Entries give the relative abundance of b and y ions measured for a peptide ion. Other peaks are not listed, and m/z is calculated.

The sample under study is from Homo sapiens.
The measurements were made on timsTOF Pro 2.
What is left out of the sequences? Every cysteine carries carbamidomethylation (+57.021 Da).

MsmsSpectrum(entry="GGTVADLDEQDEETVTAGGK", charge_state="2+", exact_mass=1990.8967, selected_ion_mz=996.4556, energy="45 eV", mz=[261.156,332.193,386.203,532.309,633.357,858.384,1101.469,1134.527,1606.708], h=[556,473,999,894,849,180,909,766,68], assignment=["y3","y4","b5","y6","y7","b9","b11","y11","y15"])

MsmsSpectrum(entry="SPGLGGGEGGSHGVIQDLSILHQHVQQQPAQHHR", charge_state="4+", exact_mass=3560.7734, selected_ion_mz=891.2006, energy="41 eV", mz=[242.114,412.219,449.237,469.241,525.734,575.268,577.295,683.348,745.385,747.377,815.907,856.380,872.449,972.507,1035.024,1050.460,1086.562,1150.591,1167.583,1207.133,1285.178,1365.688,1493.747], h=[581,559,683,626,542,660,485,858,339,277,999,457,485,593,469,277,898,728,102,570,502,220,51], assignment=["b3","b5","y3","b6","b13^2","b14^2","y4","y11^2","y6","y12^2","y13^2","b11","y14^2","y16^2","b22^2","b13","y18^2","y19^2","b24^2","y20^2","y22^2","y11","y12"])

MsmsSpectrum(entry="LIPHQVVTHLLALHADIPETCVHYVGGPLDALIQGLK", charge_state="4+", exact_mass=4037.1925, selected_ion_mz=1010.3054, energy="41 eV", mz=[445.277,461.287,569.840,661.901,688.414,742.482,786.972,787.482,920.493,936.546,1025.589,1067.646,1084.064,1181.689,1302.168], h=[691,804,939,617,268,416,657,503,999,396,469,362,771,577,986], assignment=["y4","b4","b10^2","b12^2","b6","y7","b14^2","b7","y17^2","b17^2","b9","y10","y20^2","y12","y24^2"])

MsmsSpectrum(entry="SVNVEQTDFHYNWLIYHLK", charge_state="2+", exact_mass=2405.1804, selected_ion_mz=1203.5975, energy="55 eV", mz=[529.262,560.319,673.403,786.487,873.395,1157.522], h=[943,911,304,360,999,583], assignment=["b5","y4","y5","y6","b8","b10"])